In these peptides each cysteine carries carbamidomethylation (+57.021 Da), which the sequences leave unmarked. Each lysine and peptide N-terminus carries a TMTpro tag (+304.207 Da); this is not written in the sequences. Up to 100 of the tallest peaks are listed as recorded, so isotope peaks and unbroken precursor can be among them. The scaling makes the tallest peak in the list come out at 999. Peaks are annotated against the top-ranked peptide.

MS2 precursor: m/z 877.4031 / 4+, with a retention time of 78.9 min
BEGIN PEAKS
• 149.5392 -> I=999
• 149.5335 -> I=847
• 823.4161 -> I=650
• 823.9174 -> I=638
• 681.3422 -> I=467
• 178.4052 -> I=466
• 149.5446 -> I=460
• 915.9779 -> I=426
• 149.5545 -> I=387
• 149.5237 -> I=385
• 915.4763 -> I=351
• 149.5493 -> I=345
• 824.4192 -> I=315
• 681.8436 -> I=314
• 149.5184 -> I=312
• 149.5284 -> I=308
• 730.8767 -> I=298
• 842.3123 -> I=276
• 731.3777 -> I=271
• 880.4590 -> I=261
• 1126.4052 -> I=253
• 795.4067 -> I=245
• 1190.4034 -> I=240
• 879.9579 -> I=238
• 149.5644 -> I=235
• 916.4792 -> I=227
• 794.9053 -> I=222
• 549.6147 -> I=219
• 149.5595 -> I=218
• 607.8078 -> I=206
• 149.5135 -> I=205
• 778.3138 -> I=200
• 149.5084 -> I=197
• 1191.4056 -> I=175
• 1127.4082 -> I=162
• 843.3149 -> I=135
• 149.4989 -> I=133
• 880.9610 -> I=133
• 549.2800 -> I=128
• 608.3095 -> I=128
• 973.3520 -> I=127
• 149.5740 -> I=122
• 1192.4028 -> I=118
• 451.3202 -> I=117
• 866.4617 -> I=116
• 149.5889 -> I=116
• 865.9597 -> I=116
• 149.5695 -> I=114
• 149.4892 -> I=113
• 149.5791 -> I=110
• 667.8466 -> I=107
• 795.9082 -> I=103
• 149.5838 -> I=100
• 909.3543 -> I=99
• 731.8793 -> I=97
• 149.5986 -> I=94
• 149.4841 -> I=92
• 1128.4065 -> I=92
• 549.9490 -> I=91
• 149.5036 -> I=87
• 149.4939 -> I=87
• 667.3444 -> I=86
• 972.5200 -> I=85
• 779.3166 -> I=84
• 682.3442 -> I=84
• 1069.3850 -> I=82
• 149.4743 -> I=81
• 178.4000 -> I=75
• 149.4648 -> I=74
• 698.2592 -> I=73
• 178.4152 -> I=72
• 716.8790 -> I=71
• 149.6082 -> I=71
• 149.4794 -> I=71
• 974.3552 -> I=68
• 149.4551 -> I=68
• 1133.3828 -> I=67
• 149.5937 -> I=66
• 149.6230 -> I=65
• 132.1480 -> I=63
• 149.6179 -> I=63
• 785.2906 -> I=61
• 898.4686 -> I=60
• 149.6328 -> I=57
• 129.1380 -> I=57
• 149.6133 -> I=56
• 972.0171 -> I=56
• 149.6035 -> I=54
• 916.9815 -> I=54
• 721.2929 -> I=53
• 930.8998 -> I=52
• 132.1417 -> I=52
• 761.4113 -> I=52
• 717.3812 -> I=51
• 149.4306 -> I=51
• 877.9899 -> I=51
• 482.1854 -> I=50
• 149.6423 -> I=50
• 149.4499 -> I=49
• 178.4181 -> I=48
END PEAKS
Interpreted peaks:
* 482.1854 = y3
* 698.2592 = y5
* 785.2906 = y6
* 842.3123 = y7
* 973.3520 = y8
* 1133.3828 = y9
* 1190.4034 = y10
* 761.4113 = b4
* 898.4686 = b5
* 607.8078 = b8(2+)
* 681.3422 = b9(2+)
* 730.8767 = b10(2+)
* 794.9053 = b11(2+)
* 823.4161 = b12(2+)
* 879.9579 = b13(2+)
* 915.4763 = b14(2+)
* 972.0171 = b15(2+)
* 721.2929 = y6-CH4SO
* 778.3138 = y7-CH4SO
* 909.3543 = y8-CH4SO
* 1069.3850 = y9-CH4SO
* 1126.4052 = y10-CH4SO
* 129.1380 = reporter
* 132.1417 = reporter
* 132.1480 = reporter
* 608.3095 = b8(2+)+i
* 681.8436 = b9(2+)+i
* 682.3442 = b9(2+)+2i
* 731.3777 = b10(2+)+i
* 731.8793 = b10(2+)+2i
* 779.3166 = y7-CH4SO+i
* 795.4067 = b11(2+)+i
* 795.9082 = b11(2+)+2i
* 823.9174 = b12(2+)+i
* 824.4192 = b12(2+)+2i
* 843.3149 = y7+i
* 880.4590 = b13(2+)+i
* 880.9610 = b13(2+)+2i
* 915.9779 = b14(2+)+i
* 916.4792 = b14(2+)+2i
* 916.9815 = b14(2+)+3i
* 972.5200 = b15(2+)+i
* 974.3552 = y8+i
* 1127.4082 = y10-CH4SO+i
* 1128.4065 = y10-CH4SO+2i
* 1191.4056 = y10+i
* 1192.4028 = y10+2i
Top hit: NDLNHSTQFVQGLALCTLGCMGSSEM(ox)CR (99%)
Elemental formula: C136[13C]7H233N41[15N]2O49S5
Matched intensity: 49%
Protein's organism: Homo sapiens

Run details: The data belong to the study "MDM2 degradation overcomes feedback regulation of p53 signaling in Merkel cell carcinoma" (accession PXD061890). The sample under study is from Homo sapiens. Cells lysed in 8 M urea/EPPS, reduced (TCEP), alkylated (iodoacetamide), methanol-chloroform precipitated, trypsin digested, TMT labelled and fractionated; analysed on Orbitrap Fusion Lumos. Proteins were digested with trypsin. These are HCD spectra acquired on Orbitrap Fusion Lumos.